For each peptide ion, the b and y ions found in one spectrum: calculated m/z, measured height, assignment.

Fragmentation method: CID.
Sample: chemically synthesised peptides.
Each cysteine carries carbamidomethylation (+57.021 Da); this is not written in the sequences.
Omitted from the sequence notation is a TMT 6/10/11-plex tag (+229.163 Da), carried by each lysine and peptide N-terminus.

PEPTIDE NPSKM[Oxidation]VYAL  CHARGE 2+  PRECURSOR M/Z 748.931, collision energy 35
344.213	27	b1
443.282	8	b4^2
485.286	7	y6^2
516.799	8	b5^2
528.298	3	b3
566.333	41	b6^2
577.328	5	y8^2
647.865	78	b7^2
683.384	100	b8^2
885.556	3	b4
969.564	2	y6
1131.660	2	b6
1153.649	33	y8

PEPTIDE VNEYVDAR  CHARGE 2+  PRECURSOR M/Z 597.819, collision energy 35
175.119	3	y1
230.629	7	y4^2
246.156	57	y2
329.239	5	b1
361.183	2	y3
376.682	3	y6^2
433.704	2	y7^2
443.282	4	b2
460.251	1	y4
572.324	13	b3
623.315	9	y5
735.387	9	b4
752.357	2	y6
834.456	9	b5
866.400	9	y7
949.483	100	b6
1020.520	7	b7

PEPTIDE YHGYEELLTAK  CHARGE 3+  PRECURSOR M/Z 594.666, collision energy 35
375.692	2	b4^2
376.276	28	y1
440.214	5	b5^2
447.313	30	y2
504.735	41	b6^2
530.292	3	b2
548.361	52	y3
561.277	100	b7^2
617.819	34	b8^2
661.445	15	y4
668.343	43	b9^2
695.382	46	y10^2
703.861	8	b10^2
750.377	1	b4
774.529	2	y5
1008.462	2	b6
1121.547	2	b7

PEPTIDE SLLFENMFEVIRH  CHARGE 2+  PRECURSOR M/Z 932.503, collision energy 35
312.178	3	y2
317.202	16	b1
425.262	5	y3
430.286	29	b2
523.266	1	y8^2
524.330	16	y4
543.370	48	b3
653.373	7	y5
661.322	2	y10^2
690.439	28	b4
717.864	5	y11^2
774.406	1	y12^2
800.441	13	y6
819.481	46	b5
854.968	100	b12^2
933.524	5	b6
1045.525	34	y8
1064.565	25	b7
1174.567	27	y9
1211.633	13	b8
1321.636	45	y10
1340.676	37	b9
1434.720	23	y11
1439.744	19	b10
1547.804	9	y12
1552.828	16	b11
1708.929	20	b12